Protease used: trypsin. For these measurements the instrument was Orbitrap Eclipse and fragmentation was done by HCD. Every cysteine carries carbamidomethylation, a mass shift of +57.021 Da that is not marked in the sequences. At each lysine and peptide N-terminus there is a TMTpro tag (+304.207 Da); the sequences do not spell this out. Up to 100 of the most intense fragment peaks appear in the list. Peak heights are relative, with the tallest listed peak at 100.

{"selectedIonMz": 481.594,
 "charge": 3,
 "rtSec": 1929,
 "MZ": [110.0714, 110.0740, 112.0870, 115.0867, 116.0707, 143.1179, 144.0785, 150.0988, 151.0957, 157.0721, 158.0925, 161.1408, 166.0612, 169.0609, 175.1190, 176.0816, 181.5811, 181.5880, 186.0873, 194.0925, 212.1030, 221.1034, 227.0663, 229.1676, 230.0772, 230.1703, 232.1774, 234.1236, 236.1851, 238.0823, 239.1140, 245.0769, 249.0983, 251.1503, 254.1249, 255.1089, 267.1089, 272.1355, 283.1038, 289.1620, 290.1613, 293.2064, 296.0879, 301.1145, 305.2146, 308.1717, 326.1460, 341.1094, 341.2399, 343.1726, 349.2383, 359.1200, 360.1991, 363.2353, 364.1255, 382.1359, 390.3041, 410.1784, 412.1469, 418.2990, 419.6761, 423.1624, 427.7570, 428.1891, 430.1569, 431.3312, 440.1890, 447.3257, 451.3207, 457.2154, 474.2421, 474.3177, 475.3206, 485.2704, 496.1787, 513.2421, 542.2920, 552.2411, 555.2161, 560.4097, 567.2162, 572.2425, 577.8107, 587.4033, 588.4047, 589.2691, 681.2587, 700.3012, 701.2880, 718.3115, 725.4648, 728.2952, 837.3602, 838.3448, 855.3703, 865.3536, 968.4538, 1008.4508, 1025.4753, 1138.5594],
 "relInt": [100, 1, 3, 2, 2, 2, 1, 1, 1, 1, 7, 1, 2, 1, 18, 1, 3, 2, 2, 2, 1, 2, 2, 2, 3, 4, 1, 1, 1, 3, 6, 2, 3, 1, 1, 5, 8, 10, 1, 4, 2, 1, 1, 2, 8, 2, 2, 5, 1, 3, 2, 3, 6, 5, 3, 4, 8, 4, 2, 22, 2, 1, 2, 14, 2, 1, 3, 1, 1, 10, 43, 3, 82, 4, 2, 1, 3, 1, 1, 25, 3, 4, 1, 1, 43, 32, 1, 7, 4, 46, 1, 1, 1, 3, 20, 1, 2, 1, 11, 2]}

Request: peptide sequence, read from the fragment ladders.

For the precursor at m/z 481.594 in charge state 3+, the neutral mass is 1441.760 Da.

y series, read from the C-terminus, starting from water plus a proton (19.018):
y1 175.1190: +156.1012 = R
y2 289.1620: +114.0430 = N
y3 360.1991: +71.0371 = A
y4 474.2421: +114.0430 = N
y5 589.2691: +115.0270 = D
y6 718.3115: +129.0424 = E
y7 855.3703: +137.0588 = H
y8 968.4538: +113.0835 = L/I
y9 1025.4753: +57.0215 = G
From the last y ion to the intact peptide (MH+): 417.29 = L/I with the terminal +304.21

The b-ion series, read from the N-terminus, with a start of 1.007 (one proton):
b1 418.2990: +417.2917 = L/I with the terminal +304.21
b2 475.3206: +57.0216 = G
b3 588.4047: +113.0841 = L/I
b4 725.4648: +137.0601 = H

Spectrum assigned to LGIHEDNANR (calc. 1441.760 Da). Caveat: nothing in these steps tells L from I.

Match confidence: almost certain, 99%
Assignments: y(1) +R = 175.1190; y(2) +N = 289.1620; y(3) +A = 360.1991; y(4) +N = 474.2421; y(5) +D = 589.2691; y(6) +E = 718.3115; y(7) +H = 855.3703; y(7)++ = 428.1891; y(8) +I = 968.4538; y(9) +G = 1025.4753; y(9)++ = 513.2421; b(1) +L = 418.2990; b(2) +G = 475.3206; b(3) +I = 588.4047; b(4) +H = 725.4648; b(4)++ = 363.2353; b(5)++ +E = 427.7570; b(6)++ +D = 485.2704; b(7)++ +N = 542.2920; b(8)++ +A = 577.8107; y(1)-NH3 = 158.0925; y(2)-NH3 = 272.1355; y(3)-NH3 = 343.1726; y(4)-NH3 = 457.2154; y(5)-NH3 = 572.2425; y(6)-H2O = 700.3012; y(6)-NH3 = 701.2880; y(7)-H2O = 837.3602; y(7)-NH3 = 838.3448; y(7)-NH3++ = 419.6761; y(9)-NH3 = 1008.4508; a(1) = 390.3041; a(2) = 447.3257; a(3) = 560.4097; internal NA = 186.0873; internal ED-H2O = 227.0663; internal DN = 230.0772; internal HE-CO = 239.1140; internal ED = 245.0769; internal HE-H2O = 249.0983; internal IH = 251.1503; internal HE = 267.1089; internal DNA = 301.1145; internal GIH = 308.1717; internal EDN-H2O = 341.1094; internal EDN = 359.1200; internal HED-H2O = 364.1255; internal HED = 382.1359; internal EDNA = 430.1569; internal HEDN = 496.1787; immonium H = 110.0714; immonium R-NH3 = 112.0870; intact tag = 305.2146